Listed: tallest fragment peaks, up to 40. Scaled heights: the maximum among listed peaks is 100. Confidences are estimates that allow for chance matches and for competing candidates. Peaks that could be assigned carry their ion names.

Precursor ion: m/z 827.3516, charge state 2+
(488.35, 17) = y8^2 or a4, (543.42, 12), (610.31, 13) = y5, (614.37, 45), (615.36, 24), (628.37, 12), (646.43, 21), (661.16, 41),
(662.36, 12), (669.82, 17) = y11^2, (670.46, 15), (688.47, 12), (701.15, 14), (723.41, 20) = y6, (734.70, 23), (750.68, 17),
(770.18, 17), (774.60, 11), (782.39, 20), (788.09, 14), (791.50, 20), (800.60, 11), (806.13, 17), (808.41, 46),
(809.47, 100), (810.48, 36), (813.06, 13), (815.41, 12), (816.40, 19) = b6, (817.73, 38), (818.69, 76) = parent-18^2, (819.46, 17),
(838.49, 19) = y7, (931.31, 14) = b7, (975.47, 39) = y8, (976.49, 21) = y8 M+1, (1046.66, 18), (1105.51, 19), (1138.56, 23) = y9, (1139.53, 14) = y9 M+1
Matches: {"WEEAYHDLTMAC[Carbamidomethyl]K": "high, 99%"}
Precursor error: -4.6 ppm
Bond coverage: 6 of 12
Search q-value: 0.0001
Order not fixed by the main ion series: W1-E2, E3-A4, T9-K13

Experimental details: Source species: Magallana gigas. Experimental condition: material: gill mitochondria; extract: phosphoprotein-enriched mitochondrial proteins. Proteins were subjected to digestion with trypsin. Expect fragment mass errors of up to 0.5 m/z.